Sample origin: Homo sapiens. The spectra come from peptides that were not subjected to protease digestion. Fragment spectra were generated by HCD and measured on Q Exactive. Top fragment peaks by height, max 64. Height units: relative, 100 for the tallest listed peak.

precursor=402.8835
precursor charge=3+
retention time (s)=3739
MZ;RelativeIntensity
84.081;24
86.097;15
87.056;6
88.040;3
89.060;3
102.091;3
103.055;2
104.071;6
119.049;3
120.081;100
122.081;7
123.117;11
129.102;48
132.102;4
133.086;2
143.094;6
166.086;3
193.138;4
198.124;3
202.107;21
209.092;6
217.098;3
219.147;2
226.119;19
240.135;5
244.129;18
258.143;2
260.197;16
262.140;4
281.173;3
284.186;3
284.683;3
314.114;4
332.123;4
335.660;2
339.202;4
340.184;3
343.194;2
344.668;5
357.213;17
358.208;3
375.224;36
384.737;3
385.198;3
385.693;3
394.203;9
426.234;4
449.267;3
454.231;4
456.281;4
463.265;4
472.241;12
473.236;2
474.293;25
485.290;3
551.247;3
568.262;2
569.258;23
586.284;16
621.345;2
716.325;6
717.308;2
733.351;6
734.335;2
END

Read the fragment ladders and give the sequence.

Precursor (3+) at m/z 402.8835: neutral mass 1205.629 Da.

For the y series, read from the C-terminus and start from water plus a proton (19.018):
y1 132.102: +113.084 = L/I
y2 260.197: +128.095 = K
y3 375.224: +115.027 = D
y4 474.293: +99.069 = V
Going from the last y ion to the whole peptide (MH+): 732.34 = a gap, not read here

For the b series, read from the N-terminus and start from a proton (1.007):
b2 258.143: +257.136 = perhaps A + W, or E + K, or R + T (order unknown)
b3 357.213: +99.070 = V
b4 472.241: +115.028 = D
b5 586.284: +114.043 = N
b6 733.351: +147.067 = F

Together the steps give [257.136 Da]VDNFVDKL, with each open stretch written as its mass. Any L could be I.

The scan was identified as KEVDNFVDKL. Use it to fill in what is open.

KE weighs 257.138, for the gap of 257.136.
Total: 1205.629 Da calculated, 1205.629 Da from the precursor.

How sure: high
Explained peaks:
- 120.081: imm F
- 375.224: y3
- 474.293: y4
- 84.081: imm K-17
- 569.258: b5-17
- 244.129: internal DK
- 357.213: b3
- 586.284: b5
- 260.197: y2
- 86.097: imm L/I
- 472.241: b4
- 716.325: b6-17
- 87.056: imm N
- 733.351: b6
- 240.135: b2-18
- 339.202: b3-18
- 454.231: b4-18
- 456.281: y4-18
- 132.102: y1
- 88.040: imm D
- 340.184: b3-17
- 258.143: b2